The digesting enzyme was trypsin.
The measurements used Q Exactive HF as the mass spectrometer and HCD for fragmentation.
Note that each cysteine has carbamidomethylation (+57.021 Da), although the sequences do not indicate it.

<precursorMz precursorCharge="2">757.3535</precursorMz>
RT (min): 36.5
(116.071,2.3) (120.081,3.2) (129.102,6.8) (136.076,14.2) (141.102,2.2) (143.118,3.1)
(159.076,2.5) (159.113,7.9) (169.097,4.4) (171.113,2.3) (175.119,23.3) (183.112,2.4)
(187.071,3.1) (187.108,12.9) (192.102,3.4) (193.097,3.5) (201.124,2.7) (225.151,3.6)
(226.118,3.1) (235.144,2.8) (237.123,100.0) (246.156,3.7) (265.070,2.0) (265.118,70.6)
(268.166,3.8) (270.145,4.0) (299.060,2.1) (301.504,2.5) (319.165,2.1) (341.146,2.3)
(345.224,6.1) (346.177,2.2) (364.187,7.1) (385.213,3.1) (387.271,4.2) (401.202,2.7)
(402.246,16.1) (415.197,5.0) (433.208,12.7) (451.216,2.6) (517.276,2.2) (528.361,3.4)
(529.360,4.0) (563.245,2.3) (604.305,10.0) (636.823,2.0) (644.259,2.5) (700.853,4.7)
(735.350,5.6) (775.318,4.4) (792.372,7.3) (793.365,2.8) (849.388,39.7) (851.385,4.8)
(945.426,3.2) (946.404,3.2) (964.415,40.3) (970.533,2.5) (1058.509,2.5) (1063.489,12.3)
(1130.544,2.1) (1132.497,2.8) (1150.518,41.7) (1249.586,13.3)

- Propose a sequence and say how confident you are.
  {"TYVSVDGGMSDNIR": 0.99}

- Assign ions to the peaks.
    136.076 imm(Y)
  159.113 internal VS-CO
  169.097 internal VS-H2O
  175.119 y1
  187.108 internal VS
  237.123 a2
  265.118 b2
  346.177 b3-H2O
  364.187 b3
  401.202 internal VSVD
  402.246 y3
  433.208 b4-H2O
  451.216 b4
  517.276 y4
  604.305 y5
  735.350 y6
  792.372 y7
  849.388 y8
  946.404 y9-H2O
  964.415 y9
  1063.489 y10
  1132.497 y11-H2O
  1150.518 y11
  1249.586 y12

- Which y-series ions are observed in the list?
  y1, y3, y4, y5, y6, y7, y8, y9, y10, y11 and y12.